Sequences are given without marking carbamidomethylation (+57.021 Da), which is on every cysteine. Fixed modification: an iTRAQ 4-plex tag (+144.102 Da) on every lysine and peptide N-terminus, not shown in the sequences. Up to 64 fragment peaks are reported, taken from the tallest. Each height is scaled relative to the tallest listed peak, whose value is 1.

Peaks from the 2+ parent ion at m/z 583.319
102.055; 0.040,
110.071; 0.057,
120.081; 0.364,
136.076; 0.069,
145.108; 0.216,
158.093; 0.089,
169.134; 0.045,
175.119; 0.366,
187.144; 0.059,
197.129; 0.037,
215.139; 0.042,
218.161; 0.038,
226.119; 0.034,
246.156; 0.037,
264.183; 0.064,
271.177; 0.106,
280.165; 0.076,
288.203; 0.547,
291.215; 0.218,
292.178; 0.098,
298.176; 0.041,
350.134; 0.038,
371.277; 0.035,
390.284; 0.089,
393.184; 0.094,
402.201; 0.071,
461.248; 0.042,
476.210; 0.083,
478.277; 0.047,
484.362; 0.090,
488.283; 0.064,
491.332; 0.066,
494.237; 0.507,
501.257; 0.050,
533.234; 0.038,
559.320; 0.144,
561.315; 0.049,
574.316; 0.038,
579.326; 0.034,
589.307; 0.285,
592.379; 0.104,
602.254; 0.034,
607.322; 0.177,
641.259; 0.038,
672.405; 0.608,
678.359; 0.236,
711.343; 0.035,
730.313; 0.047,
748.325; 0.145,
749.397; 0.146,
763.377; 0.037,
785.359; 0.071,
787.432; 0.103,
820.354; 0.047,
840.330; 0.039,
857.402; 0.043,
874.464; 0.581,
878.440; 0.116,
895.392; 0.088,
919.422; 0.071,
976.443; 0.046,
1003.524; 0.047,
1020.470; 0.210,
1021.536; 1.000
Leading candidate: FSDLAAELR
Reliability: 99%
Mods: only the fixed ones
Molecular formula: C49[13C]3H84N13[15N]O16
Monoisotopic mass: 1164.6261 Da
Share of listed intensity explained: 58%
Backbone bonds with an ion: 8 of 8
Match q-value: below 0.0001
Protein: ATP-binding cassette sub-family A member 2 (Abca2, P41234)
Residues: 279-287
Species: Mus musculus
Observed mass: 1164.623 Da
Stretches of unproven order: none
Assignments: 175.12 y1; 288.20 y2; 488.28 y4; 559.32 y5; 280.17 y5++; 672.41 y6; 787.43 y7; 874.46 y8; 292.18 b1; 494.24 b3; 607.32 b4; 678.36 b5; 749.40 b6; 878.44 b7; 158.09 y1-NH3; 271.18 y2-NH3; 589.31 b4-H2O; 264.18 a1; 579.33 a4; 574.32 precursor-H2O++; 102.06 imm E; 120.08 imm F; 145.11 tag ion

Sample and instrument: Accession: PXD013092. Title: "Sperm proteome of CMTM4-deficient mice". Origin (species): Mus musculus. The sample: material: sperm; itraq mix: Cmtm4 knockout and wild type. The proteins underwent trypsin digestion. These spectra were measured on Q Exactive.